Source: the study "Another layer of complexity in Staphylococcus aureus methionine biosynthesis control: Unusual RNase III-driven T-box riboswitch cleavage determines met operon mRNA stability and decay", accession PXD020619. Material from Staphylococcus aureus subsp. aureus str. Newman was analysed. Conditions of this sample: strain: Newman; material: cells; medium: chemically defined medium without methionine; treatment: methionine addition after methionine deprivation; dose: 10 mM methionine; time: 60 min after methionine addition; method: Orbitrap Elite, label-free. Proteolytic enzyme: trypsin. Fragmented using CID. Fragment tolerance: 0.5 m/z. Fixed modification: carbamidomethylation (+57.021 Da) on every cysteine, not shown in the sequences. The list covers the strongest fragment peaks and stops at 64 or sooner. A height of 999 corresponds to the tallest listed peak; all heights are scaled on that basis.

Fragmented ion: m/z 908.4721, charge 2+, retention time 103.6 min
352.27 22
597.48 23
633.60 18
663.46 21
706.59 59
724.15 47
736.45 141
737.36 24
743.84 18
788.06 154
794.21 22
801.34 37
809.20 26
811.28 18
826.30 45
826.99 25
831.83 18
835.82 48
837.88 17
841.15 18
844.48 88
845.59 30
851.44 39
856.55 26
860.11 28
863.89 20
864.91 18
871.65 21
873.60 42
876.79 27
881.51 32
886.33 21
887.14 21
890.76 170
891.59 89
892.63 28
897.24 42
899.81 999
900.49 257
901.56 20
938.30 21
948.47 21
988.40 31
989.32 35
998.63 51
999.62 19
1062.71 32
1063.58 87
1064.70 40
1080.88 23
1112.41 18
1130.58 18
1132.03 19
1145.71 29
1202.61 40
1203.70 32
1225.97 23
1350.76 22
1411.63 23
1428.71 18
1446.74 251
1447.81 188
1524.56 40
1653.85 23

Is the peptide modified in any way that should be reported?
No modifications to list.

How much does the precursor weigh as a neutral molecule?
Applying (m/z − 1.00728) × 2 yields 1814.930 Da.

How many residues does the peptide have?
15 residues in total.

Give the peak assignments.
mz,ion
736.45,y6
851.44,y7
998.63,y8
1145.71,y9
1202.61,y10
1446.74,y12
788.06,y13++
844.48,y14++
352.27,b3-H2O
597.48,b5-NH3
948.47,b8-NH3
1062.71,b9-H2O
1063.58,b9-NH3
1411.63,b12-NH3
899.81,prec-H2O++
737.36,y6 isotope
999.62,y8 isotope
1064.70,b9-NH3 isotope
1203.70,y10 isotope
1447.81,y12 isotope

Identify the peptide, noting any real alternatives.
QLKPFGFFDYNALQK, probability 99%

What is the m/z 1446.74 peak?
At m/z 1446.74 the ion is y12, which denotes the last 12 residues (PFGFFDYNALQK), charge 1+.